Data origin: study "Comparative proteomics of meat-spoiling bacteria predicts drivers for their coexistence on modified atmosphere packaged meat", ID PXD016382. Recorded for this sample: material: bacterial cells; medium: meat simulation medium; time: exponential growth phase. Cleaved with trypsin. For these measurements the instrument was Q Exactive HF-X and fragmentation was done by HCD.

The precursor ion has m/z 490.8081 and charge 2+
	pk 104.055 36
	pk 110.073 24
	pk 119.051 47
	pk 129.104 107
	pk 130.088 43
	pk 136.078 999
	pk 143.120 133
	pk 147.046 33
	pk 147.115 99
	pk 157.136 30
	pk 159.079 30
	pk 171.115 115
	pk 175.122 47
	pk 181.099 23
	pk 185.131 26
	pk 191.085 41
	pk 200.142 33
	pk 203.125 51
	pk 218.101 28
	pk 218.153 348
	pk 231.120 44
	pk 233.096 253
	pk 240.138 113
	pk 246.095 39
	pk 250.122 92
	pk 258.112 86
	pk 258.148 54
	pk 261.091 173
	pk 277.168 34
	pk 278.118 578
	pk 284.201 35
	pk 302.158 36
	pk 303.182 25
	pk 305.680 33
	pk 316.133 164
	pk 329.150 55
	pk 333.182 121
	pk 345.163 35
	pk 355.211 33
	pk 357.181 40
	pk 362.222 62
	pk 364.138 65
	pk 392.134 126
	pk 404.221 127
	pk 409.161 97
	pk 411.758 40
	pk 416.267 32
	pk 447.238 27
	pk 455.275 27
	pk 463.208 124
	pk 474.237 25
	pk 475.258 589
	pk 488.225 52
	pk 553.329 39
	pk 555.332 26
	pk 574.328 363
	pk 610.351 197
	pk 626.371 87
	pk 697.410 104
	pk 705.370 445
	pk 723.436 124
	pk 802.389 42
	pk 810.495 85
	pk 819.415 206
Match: AVLAASIHAK 90%
Intensity explained: 17%
Backbone bonds with an ion: 7 of 9
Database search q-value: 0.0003
Neutral mass: 979.602 Da
Annotation:
mz,ion
147.115,y1
218.153,y2
355.211,y3
555.332,y5
626.371,y6
697.410,y7
810.495,y8
171.115,b2
284.201,b3
129.104,y1-H2O
130.088,y1-NH3
200.142,y2-H2O
143.120,a2
110.073,imm. H
Likely also present: YNMVAADAK [z=2] - b2 278.118, y3 333.182, y4 404.221, b3 409.161, y5 475.258, y6 574.328, y7 705.370, y8 819.415